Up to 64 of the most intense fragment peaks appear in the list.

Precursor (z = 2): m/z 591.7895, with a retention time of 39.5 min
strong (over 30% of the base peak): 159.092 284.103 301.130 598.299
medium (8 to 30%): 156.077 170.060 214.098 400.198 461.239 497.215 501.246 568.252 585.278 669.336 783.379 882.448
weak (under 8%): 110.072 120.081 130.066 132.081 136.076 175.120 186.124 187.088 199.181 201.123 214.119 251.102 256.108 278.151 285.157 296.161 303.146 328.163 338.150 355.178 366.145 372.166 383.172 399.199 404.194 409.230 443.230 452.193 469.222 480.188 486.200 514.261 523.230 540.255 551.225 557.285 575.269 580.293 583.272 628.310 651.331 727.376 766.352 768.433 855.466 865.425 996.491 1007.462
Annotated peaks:
156.077	y1 +H
303.146	y2 +F
404.194	y3 +T
501.246	y4 +P
598.299	y5 +P
669.336	y6 +A
783.379	y7 +N
882.448	y8 +V
996.491	y9 +N
301.130	b2 +WN
400.198	b3 +V
585.278	b5 +NA
580.293	y5-H2O
651.331	y6-H2O
766.352	y7-NH3
865.425	y8-NH3
284.103	b2-NH3
383.172	b3-NH3
497.215	b4-NH3
568.252	b5-NH3
557.285	a5
583.272	precursor-NH3(2+)
186.124	int(NV-CO)
214.119	int(NV)
278.151	int(PPT-H2O)
285.157	int(VNA)
296.161	int(PPT)
328.163	int(NVN)
399.199	int(NVNA)
443.230	int(PPTF)
110.072	imm(H)
120.081	imm(F)
159.092	imm(W)
ID: WNVNAPPTFH
Estimated probability: 99%
Modified residues: none | Elemental formula: C56H75N15O14 | Calculated monoisotopic mass: 1181.5618 Da | Matched intensity: 78% | Organism: Homo sapiens | Measured neutral mass: 1181.564 Da | Order not fixed by the main ion series: none

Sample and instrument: The sample was prepared from Homo sapiens. The peptide ions were fragmented by HCD.